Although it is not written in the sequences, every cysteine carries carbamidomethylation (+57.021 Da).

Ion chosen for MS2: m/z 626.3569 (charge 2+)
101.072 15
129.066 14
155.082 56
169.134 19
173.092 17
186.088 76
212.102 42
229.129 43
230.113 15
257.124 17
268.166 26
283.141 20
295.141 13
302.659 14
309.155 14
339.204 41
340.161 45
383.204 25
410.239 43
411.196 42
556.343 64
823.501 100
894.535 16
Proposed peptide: GAGATAPVAPVAAAK
Confidence: 90%
Modified residues: none | Calculated mass: 1250.6983 Da | Share of listed intensity explained: 86% | Stretches of unproven order: G1-A2, P7-A9, P10-K15
Peak labels:
556.343,y6+
823.501,y9+
894.535,y10+
129.066,b2+
186.088,b3+
257.124,b4+
340.161,b5-H2O+
411.196,b6-H2O+
101.072,a2+
229.129,a4+
155.082,internal AT-H2O
173.092,internal AT
212.102,internal GAT-H2O
230.113,internal GAT
268.166,internal APV
339.204,internal APVA
410.239,internal PVAAA

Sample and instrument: In terms of species, the sample is from Microbacterium sp. LEw-1055. Experimental condition: strain: Viu22. The enzyme used for digestion was trypsin. Instrument | Q Exactive HF.